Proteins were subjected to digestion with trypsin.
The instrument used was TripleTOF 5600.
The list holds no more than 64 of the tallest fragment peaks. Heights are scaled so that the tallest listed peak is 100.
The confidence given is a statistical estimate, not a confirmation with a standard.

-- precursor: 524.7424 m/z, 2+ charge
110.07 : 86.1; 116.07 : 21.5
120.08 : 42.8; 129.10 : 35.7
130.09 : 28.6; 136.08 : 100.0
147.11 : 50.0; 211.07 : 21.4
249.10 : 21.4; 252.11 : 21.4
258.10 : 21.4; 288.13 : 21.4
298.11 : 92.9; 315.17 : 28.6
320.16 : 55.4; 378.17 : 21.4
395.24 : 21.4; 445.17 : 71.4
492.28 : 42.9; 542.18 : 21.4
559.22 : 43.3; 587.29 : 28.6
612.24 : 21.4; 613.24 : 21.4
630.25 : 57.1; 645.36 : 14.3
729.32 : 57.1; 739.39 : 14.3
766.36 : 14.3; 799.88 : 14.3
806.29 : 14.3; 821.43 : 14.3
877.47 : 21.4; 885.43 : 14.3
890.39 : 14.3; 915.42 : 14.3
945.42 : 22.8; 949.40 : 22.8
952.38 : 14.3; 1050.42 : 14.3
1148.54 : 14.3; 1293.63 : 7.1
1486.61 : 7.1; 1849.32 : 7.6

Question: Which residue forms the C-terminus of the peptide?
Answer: K = lysine.

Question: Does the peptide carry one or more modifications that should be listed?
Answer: Yes. Reportable: trioxidation on C8.

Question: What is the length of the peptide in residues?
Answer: 9 residues in total.

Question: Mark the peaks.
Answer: y1 = 147.11, y2 = 298.11, y3 = 445.17, y4 = 559.22, y5 = 630.25, y6 = 729.32, y8 = 949.40, b3 = 320.16, y1-NH3 = 130.09, y5-NH3 = 613.24, a2 = 129.10, F immonium = 120.08, Y immonium = 136.08

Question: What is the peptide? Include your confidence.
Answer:
* VGYVANFC[Trioxidation]K 90%

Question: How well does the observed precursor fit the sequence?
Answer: The calculated m/z comes out at 524.7420, for an error of +0.7 ppm.

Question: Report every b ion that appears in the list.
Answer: b3.

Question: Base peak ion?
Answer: The m/z 136.08 peak is Y immonium, meaning the immonium ion of tyrosine.